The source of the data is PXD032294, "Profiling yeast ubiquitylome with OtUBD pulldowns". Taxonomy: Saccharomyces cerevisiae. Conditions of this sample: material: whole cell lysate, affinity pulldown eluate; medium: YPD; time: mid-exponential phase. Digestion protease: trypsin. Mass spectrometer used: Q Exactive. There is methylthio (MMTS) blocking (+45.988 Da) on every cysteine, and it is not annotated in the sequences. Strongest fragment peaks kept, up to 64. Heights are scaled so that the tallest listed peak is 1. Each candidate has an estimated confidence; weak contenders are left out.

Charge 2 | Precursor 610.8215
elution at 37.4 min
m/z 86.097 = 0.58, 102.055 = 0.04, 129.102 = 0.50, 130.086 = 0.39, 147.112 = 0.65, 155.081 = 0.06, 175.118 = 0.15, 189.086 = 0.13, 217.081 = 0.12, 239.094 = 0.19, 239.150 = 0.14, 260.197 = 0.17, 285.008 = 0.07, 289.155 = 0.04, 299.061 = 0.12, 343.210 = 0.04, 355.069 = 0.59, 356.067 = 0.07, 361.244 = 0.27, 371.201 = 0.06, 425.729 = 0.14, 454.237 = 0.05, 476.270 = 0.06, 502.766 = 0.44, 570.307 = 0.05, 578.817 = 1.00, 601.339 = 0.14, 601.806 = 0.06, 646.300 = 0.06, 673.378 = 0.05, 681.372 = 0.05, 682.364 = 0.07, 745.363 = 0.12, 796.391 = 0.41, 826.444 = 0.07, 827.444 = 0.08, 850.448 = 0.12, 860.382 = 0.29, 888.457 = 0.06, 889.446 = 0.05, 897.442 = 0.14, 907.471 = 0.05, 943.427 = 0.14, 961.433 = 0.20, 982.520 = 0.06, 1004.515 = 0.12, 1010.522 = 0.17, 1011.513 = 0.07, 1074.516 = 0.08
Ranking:
  VRDQM(ox)VDTLK | almost certain, 99%
Modifications: oxidation on M5; Formula: C50H89N15O18S; Mass error: +4.4 ppm; Bond coverage: 6 of 9; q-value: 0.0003; Species: Saccharomyces cerevisiae; Observed mass: 1219.628 Da; Order taken from the database: V1-D3, Q4-M5
Ions assigned:
86.097: L/I immonium
129.102: y1-H2O
130.086: y1-NH3
147.112: y1
239.150: b2-NH3
260.197: y2
343.210: a3
361.244: y3
371.201: b3
476.270: y4
578.817: prec-CH4SO++
601.806: prec-H2O++
646.300: b5
745.363: b6
796.391: b7-CH4SO
850.448: y7
860.382: b7
897.442: b8-CH4SO
943.427: b8-H2O
961.433: b8
1010.522: b9-CH4SO
1074.516: b9